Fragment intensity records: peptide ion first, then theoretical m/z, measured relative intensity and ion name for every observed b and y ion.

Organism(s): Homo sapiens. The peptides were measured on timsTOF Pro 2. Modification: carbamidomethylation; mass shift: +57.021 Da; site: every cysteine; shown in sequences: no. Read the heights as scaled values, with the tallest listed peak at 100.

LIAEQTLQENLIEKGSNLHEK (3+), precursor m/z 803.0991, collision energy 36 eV
227.175 27 b2
298.213 100 b3
521.270 38 y9^2
555.314 64 b5
640.341 67 y5
656.361 60 b6
691.375 54 y12^2
727.373 47 y6
755.897 34 y13^2
769.445 34 b7
784.395 70 y7
819.926 47 y14^2
876.468 61 y15^2
912.490 56 y8
926.992 63 y16^2
991.021 63 y17^2
1026.547 34 b9
1041.532 91 y9
1055.542 84 y18^2
1091.061 81 y19^2
1140.589 31 b10
1147.603 27 y20^2
1154.616 27 y10
1366.758 13 b12
1381.743 44 y12

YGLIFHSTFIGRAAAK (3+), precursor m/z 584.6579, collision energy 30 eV
221.092 37 b2
334.176 32 b3
409.713 3 b7^2
447.260 44 b4
511.293 100 y10^2
516.325 36 y5
573.347 28 y6
579.823 44 y11^2
653.357 83 y12^2
686.431 31 y7
696.875 36 b12^2
709.899 60 y13^2
732.393 38 b13^2
766.441 28 y14^2
767.912 56 b14^2
794.952 63 y15^2
803.430 23 b15^2
833.499 38 y8
934.547 12 y9
1021.579 32 y10
1158.638 19 y11
1179.620 17 b10
1305.706 15 y12

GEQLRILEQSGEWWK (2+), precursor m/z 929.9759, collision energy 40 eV
333.192 25 y2
519.271 69 y3
584.315 45 b5
648.314 45 y4
697.399 52 b6
705.336 61 y5
792.367 63 y6
810.483 100 b7
920.426 52 y7
939.526 71 b8
1049.469 33 y8
1067.584 40 b9
1154.616 36 b10
1340.680 47 b12
1526.760 37 b13

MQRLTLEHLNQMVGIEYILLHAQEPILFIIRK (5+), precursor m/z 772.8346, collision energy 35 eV
395.271 57 y6^2
500.339 73 y8^2
505.266 75 b8^2
529.382 81 y4
664.408 74 y11^2
676.450 66 y5
682.859 72 b11^2
732.938 80 y12^2
743.423 34 b6
748.379 60 b12^2
789.480 80 y13^2
789.535 80 y6
797.913 25 b13^2
826.424 63 b14^2
846.022 52 y14^2
882.966 53 b15^2
902.619 34 y7
947.487 56 b16^2
984.096 100 y16^2
999.671 69 y8
1009.525 43 b8
1029.019 27 b17^2
1048.617 46 y17^2
1085.561 48 b18^2
1122.609 5 b9
1183.204 61 y20^2
1236.652 5 b10
1256.772 36 y10

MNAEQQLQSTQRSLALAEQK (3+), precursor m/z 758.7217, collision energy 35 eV
246.091 73 b2
275.171 33 y2
317.128 54 b3
330.190 4 y6^2
404.214 41 y3
446.170 35 b4
475.251 45 y4
572.328 54 y10^2
574.229 42 b5
588.335 33 y5
622.852 88 y11^2
659.372 24 y6
666.367 55 y12^2
702.288 45 b6
708.338 4 b12^2
730.397 49 y13^2
751.854 33 b13^2
772.456 63 y7
786.939 51 y14^2
808.396 50 b14^2
815.372 50 b7
843.915 33 b15^2
850.968 48 y15^2
859.488 30 y8
914.997 45 y16^2
979.519 38 y17^2
1000.497 32 b18^2
1015.037 100 y18^2
1030.462 15 b9
1064.526 37 b19^2
1072.059 34 y19^2
1244.696 41 y11
1459.786 29 y13

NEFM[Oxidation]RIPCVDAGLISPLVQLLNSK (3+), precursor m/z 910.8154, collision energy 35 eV
461.272 64 y4
506.313 90 y9^2
532.736 60 b8^2
549.830 78 y10^2
574.356 38 y5
606.372 64 y11^2
639.784 67 b10^2
675.302 58 b11^2
694.298 53 b5
702.414 60 y6
703.813 73 b12^2
760.355 79 b13^2
807.382 43 b6
816.897 69 b14^2
860.413 100 b15^2
962.532 31 y18^2
1011.620 8 y9
1098.652 87 y10
1211.736 44 y11
1244.177 26 y22^2
1452.878 31 y14
1567.905 55 y15

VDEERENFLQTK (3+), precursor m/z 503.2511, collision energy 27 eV
147.113 2 y1
248.160 22 y2
376.219 18 y3
489.303 19 y4
518.283 21 y8^2
582.804 38 y9^2
636.372 17 y5
647.325 36 y10^2
704.839 100 y11^2
750.414 19 y6
872.374 27 b7
1019.443 14 b8
1132.527 12 b9
1260.585 4 b10

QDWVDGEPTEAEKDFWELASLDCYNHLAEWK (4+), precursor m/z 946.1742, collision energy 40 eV
244.093 47 b2
333.192 11 y2
430.172 100 b3
529.241 39 b4
644.267 69 b5
646.356 31 y5
701.289 56 b6
783.415 78 y6
803.870 51 y13^2
830.332 51 b7
860.412 70 y14^2
897.458 24 y7
1017.973 52 y16^2
1031.937 46 b17^2
1220.552 41 y9

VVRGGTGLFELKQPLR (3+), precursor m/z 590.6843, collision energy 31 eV
321.208 100 y5^2
385.256 49 y3
513.314 49 y4
515.806 62 y8^2
627.357 39 b7
641.409 37 y5
740.441 54 b8
754.493 40 y6
883.536 31 y7
887.510 35 b9
1016.552 65 b10
1129.636 31 b11
1257.731 22 b12

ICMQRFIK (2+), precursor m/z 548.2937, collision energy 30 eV
274.122 100 b2
533.221 31 b4
563.366 36 y4
689.322 23 b5
691.425 86 y5
822.465 89 y6
836.391 93 b6
949.475 58 b7
982.496 81 y7